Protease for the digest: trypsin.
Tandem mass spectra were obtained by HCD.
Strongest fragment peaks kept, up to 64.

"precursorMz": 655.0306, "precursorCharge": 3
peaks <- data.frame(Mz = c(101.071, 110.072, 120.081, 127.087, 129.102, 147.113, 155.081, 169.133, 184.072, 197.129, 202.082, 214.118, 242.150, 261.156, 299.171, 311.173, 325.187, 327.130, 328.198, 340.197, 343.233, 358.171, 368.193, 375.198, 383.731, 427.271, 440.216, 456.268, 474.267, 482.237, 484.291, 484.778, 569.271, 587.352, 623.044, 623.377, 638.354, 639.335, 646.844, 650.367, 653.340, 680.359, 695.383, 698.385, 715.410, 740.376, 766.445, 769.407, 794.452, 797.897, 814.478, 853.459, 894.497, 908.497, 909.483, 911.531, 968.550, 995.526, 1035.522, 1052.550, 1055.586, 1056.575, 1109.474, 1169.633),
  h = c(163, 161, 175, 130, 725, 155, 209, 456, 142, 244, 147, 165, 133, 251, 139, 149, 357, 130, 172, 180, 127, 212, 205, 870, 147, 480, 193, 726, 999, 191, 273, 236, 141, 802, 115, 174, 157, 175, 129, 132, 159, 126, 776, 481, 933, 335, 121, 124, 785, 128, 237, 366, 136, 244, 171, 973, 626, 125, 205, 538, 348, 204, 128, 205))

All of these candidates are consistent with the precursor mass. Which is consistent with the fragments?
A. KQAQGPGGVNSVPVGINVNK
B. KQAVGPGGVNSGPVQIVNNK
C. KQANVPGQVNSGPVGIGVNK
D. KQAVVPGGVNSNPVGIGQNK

Best fit: B
For the b and y ions, the match counts are 5 for A, 21 for B, 7 for C and 6 for D.

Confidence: 99%
Interpreted peaks:
147.113 → y1
261.156 → y2
375.198 → y3
474.267 → y4
587.352 → y5
715.410 → y6
814.478 → y7
911.531 → y8
456.268 → y8(2+)
968.550 → y9
484.778 → y9(2+)
1055.586 → y10
1169.633 → y11
328.198 → b3
427.271 → b4
484.291 → b5
695.383 → b8
794.452 → b9
908.497 → b10
995.526 → b11
1052.550 → b12
129.102 → y1-H2O
358.171 → y3-NH3
698.385 → y6-NH3
894.497 → y8-NH3
909.483 → y19-NH3(2+)
120.081 → b2-H2O(2+)
311.173 → b3-NH3
1035.522 → b12-NH3
680.359 → b15-NH3(2+)
127.087 → int GP-CO
155.081 → int GP
169.133 → int PV-CO
184.072 → int NS-H2O
197.129 → int PV
202.082 → int NS
214.118 → int VN
242.150 → int QI
299.171 → int QAV
325.187 → int PVQ
101.071 → imm Q